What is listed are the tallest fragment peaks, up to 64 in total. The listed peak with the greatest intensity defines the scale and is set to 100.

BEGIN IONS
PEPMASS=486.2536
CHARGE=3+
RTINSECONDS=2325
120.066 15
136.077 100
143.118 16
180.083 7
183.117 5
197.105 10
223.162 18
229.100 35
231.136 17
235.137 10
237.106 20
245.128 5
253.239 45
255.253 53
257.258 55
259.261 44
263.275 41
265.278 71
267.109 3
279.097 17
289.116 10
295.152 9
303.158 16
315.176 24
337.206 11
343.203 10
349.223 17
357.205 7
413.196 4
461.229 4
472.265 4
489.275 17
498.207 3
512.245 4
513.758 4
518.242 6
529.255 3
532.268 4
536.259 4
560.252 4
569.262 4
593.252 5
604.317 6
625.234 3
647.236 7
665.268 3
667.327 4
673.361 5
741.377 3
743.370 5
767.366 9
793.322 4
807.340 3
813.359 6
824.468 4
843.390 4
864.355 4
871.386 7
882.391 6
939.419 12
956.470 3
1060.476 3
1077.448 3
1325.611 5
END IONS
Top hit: [TMTpro]-GRGDYDGIGSR
Match confidence: high
PTMs: a TMTpro tag on the N-terminus
Calculated mass: 1455.7391 Da
Mass error: -0.1 ppm
Backbone bonds with an ion: 4 of 10
Residues the ladder does not order: G1-R2, Y5-D6, G7-R11
Peak identities: 136.08 (immonium Y), 489.28 (y5), 939.42 (y9), 767.37 (y7), 882.39 (y8), 673.36 (b4-NH3), 245.13 (y2-NH3)

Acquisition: The sample was prepared from Cricetulus griseus. Sample details: run type: fraction series; strain: CHO-K1 GS; material: cells; extract: tryptic peptides, high pH reversed-phase fraction; fraction: fraction 2. For digestion, trypsin was used. Mass spectrometer used: timsTOF Pro.